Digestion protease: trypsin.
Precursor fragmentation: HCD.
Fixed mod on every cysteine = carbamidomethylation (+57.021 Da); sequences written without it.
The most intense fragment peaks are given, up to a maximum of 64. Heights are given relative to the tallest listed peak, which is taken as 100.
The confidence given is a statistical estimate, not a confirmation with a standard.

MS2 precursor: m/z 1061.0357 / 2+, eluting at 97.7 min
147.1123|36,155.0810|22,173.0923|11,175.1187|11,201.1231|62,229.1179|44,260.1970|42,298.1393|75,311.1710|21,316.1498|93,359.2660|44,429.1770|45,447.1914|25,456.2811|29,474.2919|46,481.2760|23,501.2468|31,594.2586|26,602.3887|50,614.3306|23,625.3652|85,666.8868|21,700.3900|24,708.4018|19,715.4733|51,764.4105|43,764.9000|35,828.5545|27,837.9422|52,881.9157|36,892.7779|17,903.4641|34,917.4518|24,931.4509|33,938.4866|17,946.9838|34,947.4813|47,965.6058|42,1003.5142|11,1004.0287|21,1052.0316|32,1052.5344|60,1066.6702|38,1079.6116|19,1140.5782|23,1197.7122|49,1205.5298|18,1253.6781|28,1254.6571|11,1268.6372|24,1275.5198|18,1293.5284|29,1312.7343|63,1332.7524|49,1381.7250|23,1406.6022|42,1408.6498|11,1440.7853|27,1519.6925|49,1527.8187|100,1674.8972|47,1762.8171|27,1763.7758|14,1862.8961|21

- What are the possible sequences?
  1) DLSMFSQN[Deamidated]MTHIIKDVIK [near certain, 98%]

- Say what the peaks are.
  147.1123 y1 | 201.1231 a2 | 229.1179 b2 | 260.1970 y2 | 298.1393 b3-H2O | 316.1498 b3 | 359.2660 y3 | 429.1770 b4-H2O | 447.1914 b4 | 456.2811 y4-H2O | 474.2919 y4 | 594.2586 b5 | 602.3887 y5 | 715.4733 y6 | 764.4105 y13++ | 828.5545 y7 | 837.9422 y14++ | 881.9157 b15++ | 903.4641 y15++ | 931.4509 b16++ | 938.4866 y16-NH3++ | 946.9838 y16++ | 947.4813 y16++ iso1 | 965.6058 y8 | 1003.5142 y17++ | 1052.0316 parent-H2O++ | 1052.5344 parent-NH3++ | 1066.6702 y9 | 1197.7122 y10 | 1275.5198 b11-H2O | 1293.5284 b11 | 1312.7343 y11 | 1406.6022 b12 | 1440.7853 y12 | 1519.6925 b13 | 1527.8187 y13 | 1674.8972 y14 | 1762.8171 b15

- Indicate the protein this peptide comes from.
  Collagen alpha-6(VI) chain (COL6A6, A6NMZ7), residues 191 to 208.